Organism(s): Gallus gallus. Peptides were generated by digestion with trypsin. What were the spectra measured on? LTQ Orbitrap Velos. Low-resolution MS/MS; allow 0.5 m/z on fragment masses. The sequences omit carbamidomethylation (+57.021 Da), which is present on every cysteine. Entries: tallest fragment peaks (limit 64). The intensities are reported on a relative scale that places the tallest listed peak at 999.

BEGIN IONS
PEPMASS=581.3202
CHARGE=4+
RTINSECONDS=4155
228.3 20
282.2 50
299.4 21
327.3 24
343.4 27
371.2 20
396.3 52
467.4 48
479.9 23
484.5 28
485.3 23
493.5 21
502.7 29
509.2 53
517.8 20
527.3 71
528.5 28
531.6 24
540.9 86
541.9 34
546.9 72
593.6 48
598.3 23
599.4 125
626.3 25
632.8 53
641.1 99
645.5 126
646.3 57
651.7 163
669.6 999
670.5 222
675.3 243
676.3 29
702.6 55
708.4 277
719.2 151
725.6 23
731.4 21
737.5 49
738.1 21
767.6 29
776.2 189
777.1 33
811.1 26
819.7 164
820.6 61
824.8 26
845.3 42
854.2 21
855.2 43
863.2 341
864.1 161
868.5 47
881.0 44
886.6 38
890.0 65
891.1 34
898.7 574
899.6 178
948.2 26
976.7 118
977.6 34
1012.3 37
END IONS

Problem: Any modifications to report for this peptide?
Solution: No, there is none to report.

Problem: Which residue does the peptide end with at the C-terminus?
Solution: K, that is, lysine.

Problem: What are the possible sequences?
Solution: ISVAGVASSNVGYLAHAIHQVTK
Confidence: confident

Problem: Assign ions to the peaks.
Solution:
mz,ion
725.6,y6
641.1,y11++
669.6,y12++
719.2,y13++
776.2,y14++
819.7,y15++
863.2,y16++
898.7,y17++
599.4,y17+++
948.2,y18++
976.7,y19++
651.7,y19+++
675.3,y20+++
371.2,b4
527.3,b6
598.3,b7
645.5,y19-H2O+++
282.2,b3-H2O
868.5,b10-H2O
708.4,y6-NH3 or y21+++

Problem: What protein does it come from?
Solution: Aspartate aminotransferase, mitochondrial (GOT2, P00508), residues 401 to 423.

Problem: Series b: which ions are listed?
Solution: b4, b6 and b7.

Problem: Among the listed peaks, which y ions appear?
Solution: y6, y11, y12, y13, y14, y15, y16, y17, y18, y19 and y20.